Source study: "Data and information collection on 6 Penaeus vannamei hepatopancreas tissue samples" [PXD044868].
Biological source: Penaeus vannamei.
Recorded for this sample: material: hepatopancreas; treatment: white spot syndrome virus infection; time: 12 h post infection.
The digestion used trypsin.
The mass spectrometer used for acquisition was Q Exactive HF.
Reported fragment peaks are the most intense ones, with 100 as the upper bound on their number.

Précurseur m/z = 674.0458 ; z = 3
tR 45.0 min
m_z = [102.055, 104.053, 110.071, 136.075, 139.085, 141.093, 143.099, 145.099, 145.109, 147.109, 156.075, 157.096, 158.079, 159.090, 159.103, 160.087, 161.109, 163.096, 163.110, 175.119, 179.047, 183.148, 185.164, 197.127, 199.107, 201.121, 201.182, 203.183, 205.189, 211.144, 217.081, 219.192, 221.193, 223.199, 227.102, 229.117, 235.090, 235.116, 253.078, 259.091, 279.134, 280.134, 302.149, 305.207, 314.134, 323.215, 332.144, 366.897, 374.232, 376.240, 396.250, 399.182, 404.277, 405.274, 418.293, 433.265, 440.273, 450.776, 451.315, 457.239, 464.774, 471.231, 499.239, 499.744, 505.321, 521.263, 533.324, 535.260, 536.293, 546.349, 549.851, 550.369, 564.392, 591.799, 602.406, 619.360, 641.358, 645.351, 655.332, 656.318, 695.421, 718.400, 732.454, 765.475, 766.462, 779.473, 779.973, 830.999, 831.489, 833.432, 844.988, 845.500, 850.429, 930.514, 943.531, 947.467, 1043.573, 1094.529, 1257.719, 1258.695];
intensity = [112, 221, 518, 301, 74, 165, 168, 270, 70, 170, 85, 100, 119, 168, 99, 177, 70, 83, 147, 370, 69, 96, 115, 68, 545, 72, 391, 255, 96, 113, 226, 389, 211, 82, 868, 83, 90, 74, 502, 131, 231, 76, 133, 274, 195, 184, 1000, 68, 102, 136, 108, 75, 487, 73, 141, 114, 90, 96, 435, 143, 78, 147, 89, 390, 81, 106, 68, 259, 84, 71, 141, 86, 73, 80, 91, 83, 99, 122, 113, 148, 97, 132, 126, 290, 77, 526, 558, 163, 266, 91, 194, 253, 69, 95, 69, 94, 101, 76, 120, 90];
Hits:
* (itraq8)-VTLNLPRPPPPAMPES: confident, 99%
Modified residues: an iTRAQ 8-plex tag on the N-terminus
Formula: C84[13C]7H150N23[15N]O25S
Calculated monoisotopic mass: 2019.1130 Da
Mass error: +1.3 ppm
Intensity explained: 23%
Bond coverage: 8 of 15
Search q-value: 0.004
Protein match: Phosphate carrier protein, mitochondrial (C7M84_008017, A0A3R7MZV2)
Protein positions: 325-340
Species: Penaeus vannamei
Precursor neutral mass: 2019.116 Da
Termini: one end was not made by the enzyme
Residues whose order the peaks leave open: L3-N4, L5-R7, P11-A12, E15-S16
Annotation: 102.06 imm E; 104.05 imm M; 217.08 y2-18; 235.09 y2; 314.13 y3-18; 332.14 y3; 404.28 b1; 505.32 b2; 549.85 b7^2; 695.42 b10^2; 732.45 b4; 779.47 b12^2; 779.97 b12^2 isotope; 844.99 b13^2